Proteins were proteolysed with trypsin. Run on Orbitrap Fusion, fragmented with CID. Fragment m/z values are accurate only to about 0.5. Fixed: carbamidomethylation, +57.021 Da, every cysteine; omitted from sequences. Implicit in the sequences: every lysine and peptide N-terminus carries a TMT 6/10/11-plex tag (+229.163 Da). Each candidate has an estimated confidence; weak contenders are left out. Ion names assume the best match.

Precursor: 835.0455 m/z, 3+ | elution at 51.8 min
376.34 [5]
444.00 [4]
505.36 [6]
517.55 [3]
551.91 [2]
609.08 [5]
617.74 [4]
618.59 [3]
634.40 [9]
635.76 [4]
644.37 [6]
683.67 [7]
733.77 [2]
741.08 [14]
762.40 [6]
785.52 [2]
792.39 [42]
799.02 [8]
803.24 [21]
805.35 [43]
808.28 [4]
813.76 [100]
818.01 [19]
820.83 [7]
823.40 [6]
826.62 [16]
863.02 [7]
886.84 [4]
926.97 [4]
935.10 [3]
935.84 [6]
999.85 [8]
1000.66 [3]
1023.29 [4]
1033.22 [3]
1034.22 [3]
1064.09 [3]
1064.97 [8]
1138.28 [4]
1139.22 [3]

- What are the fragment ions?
  376.34 → y1
505.36 → y2
634.40 → y3
762.40 → y4
617.74 → b8^2+
741.08 → b10^2+
820.83 → b11^2+
999.85 → b14^2+

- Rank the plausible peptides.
  NHEEFFSNMDCTQEEK
Conf.: near certain

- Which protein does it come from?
  DBF4-type zinc finger-containing protein 2 (ZDBF2, Q9HCK1), residues 329 to 344.